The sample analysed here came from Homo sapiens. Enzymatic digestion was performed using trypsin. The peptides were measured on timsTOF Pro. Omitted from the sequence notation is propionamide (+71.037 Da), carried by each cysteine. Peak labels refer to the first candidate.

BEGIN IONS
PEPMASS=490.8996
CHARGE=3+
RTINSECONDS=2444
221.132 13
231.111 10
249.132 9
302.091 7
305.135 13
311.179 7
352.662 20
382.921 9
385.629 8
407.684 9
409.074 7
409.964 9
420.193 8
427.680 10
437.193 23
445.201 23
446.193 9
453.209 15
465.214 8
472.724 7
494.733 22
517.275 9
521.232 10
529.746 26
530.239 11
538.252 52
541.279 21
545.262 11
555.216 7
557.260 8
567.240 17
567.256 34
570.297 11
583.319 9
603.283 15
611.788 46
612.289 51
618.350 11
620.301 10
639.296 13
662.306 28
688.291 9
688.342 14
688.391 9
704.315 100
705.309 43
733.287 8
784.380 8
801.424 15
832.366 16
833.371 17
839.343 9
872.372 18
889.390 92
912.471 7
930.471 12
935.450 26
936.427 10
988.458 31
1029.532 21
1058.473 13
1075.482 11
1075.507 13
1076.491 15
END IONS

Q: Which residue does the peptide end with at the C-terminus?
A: R, arginine.

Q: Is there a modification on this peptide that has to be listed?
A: No, none.

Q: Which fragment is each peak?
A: {"y3 +YDR": 453.209, "y4 +N": 567.256, "y5 +H": 704.315, "y5^2": 352.662, "y6 +Q": 832.366, "y7 +G": 889.390, "y7^2": 445.201, "y8 +V": 988.458, "y8^2": 494.733, "y9 +S": 1075.482, "y9^2": 538.252, "y10^2 +F": 611.788, "y11^2 +T": 662.306, "y6-H2O^2": 407.684, "y7-NH3": 872.372, "y9-NH3": 1058.473, "y9-NH3^2": 529.746, "b2-H2O": 231.111, "b4-H2O": 465.214, "a2": 221.132, "y10^2 13C": 612.289, "y6 13C": 833.371}

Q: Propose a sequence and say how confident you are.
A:
1. FTFSVGQHNYDR (confidence 99%)

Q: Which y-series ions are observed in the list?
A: y3, y4, y5, y6, y7, y8, y9, y10 and y11.

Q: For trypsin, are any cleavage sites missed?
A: Count: 0.